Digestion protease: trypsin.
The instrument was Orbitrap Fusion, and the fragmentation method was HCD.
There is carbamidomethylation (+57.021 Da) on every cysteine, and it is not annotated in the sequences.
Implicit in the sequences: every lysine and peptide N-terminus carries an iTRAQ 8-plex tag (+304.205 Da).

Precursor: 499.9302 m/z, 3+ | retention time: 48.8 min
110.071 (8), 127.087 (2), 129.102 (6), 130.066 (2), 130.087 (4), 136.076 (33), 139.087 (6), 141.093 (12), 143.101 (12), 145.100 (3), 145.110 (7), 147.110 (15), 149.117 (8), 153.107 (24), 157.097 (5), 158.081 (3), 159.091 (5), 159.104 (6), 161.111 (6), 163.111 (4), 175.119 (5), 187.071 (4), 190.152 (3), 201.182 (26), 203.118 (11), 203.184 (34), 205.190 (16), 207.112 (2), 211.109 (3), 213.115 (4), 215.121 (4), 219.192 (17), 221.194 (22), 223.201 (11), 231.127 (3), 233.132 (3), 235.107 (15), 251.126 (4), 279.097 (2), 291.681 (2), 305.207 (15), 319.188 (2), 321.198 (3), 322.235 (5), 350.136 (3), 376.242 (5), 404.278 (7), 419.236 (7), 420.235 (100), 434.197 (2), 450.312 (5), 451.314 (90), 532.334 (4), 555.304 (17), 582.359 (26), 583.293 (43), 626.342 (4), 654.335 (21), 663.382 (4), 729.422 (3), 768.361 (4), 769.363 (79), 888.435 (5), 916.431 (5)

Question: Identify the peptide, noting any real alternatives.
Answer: DYADFMK (confident)

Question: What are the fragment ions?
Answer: [(451.314, "y1 +K"), (582.359, "y2 +M"), (291.681, "y2++"), (729.422, "y3 +F"), (420.235, "b1 +D"), (583.293, "b2 +Y"), (654.335, "b3 +A"), (769.363, "b4 +D"), (916.431, "b5 +F"), (555.304, "a2"), (626.342, "a3"), (888.435, "a5"), (187.071, "internal AD"), (207.112, "internal YA-CO"), (235.107, "internal YA"), (136.076, "Y immonium")]

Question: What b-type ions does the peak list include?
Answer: b1, b2, b3, b4 and b5.